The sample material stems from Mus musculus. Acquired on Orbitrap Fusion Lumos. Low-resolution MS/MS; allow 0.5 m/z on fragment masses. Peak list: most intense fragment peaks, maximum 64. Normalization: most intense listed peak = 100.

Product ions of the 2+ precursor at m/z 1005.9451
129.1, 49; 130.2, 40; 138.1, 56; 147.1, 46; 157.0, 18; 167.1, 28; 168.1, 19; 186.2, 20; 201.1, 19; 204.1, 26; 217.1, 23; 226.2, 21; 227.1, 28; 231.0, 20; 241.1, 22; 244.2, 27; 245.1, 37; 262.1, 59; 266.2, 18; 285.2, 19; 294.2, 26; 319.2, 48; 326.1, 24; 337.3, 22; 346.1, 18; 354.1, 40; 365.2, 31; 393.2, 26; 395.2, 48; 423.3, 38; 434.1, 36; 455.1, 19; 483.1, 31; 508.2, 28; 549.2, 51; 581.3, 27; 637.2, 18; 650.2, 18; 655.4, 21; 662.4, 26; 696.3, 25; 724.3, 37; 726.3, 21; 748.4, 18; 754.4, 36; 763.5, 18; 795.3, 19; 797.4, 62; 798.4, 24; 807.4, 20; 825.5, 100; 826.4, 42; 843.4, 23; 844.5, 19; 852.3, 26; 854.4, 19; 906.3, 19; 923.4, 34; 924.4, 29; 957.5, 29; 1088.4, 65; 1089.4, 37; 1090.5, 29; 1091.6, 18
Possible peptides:
* RQS[+79.9663]ESIAAPPVASEDMDK (95%)
Mods: phosphorylation on S3
Molecular formula: C79H132N23O34PS
Monoisotopic mass: 2009.8765 Da
Cleavages seen: 11 of 17
Order not fixed by the main ion series: R1-Q2, S3-E4, S5-A7, P9-V11
Assigned peaks:
- 129.1: a1
- 147.1: y1
- 245.1: y2-NH3
- 262.1: y2
- 285.2: b2
- 354.1: b3-H3PO4
- 393.2: y3
- 434.1: b3-H2O
- 483.1: b4-H3PO4
- 508.2: y4
- 581.3: b4
- 637.2: y5
- 650.2: b5-H2O
- 724.3: y6
- 754.4: b7-H3PO4
- 795.3: y7
- 825.5: b8-H3PO4
- 826.4: b8-H3PO4 M+1
- 852.3: b7
- 906.3: b8-NH3
- 923.4: b8
- 1088.4: y10
- 1089.4: y10 M+1